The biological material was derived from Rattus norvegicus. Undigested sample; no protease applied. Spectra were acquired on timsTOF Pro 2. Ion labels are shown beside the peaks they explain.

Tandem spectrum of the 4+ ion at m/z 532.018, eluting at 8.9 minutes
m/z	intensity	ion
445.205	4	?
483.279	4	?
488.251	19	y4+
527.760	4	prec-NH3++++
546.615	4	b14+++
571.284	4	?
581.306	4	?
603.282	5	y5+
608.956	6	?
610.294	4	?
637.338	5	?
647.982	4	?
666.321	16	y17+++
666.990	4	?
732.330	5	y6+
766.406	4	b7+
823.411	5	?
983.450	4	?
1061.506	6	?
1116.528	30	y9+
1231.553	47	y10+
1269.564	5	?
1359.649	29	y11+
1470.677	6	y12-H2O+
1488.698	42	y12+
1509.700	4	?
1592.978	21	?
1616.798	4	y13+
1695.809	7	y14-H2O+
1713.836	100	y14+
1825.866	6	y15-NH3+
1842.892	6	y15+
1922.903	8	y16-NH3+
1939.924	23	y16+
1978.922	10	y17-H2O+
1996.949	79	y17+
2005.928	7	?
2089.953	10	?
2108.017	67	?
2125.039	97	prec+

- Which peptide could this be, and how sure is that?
  KGPEPKEKDLDREDQGQR
Confidence: very high, 99%

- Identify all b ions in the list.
  b7 and b14.

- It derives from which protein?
  Microtubule-associated protein 1A (Map1a, P34926), residues 1394 to 1411 (shared; other genes: 2).